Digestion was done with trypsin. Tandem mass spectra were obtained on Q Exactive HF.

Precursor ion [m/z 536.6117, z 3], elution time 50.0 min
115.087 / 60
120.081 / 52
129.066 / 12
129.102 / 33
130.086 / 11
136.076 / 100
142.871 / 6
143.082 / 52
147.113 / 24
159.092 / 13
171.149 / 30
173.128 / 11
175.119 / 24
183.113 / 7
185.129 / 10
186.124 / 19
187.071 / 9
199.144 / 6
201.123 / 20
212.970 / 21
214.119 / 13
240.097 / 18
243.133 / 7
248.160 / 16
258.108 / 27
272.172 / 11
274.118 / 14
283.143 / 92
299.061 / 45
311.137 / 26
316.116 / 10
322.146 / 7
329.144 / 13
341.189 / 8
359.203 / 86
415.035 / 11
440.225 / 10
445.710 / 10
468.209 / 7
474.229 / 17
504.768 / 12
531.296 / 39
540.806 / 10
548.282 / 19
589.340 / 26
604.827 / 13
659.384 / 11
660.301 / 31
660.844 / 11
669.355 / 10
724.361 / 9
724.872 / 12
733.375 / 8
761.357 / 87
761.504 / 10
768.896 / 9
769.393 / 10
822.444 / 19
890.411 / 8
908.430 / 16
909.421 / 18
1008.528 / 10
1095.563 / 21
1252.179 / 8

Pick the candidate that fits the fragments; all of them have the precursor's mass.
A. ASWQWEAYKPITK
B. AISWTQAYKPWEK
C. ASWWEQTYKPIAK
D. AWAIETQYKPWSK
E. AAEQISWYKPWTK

Final answer: E, AAEQISWYKPWTK.

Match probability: 99%
Fragment assignments:
a2	115.087
y1-H2O	129.102
y1-NH3	130.086
Y immonium	136.076
b2	143.082
y1	147.113
W immonium	159.092
y2	248.160
AEQ internal	329.144
y7²⁺	504.768
y4	531.296
y8²⁺	548.282
y9²⁺	604.827
y5	659.384
y11-H2O²⁺	724.361
y11-NH3²⁺	724.872
y11²⁺	733.375
y12²⁺	768.896
y12²⁺ 13C	769.393
y6	822.444
y7	1008.528
y8	1095.563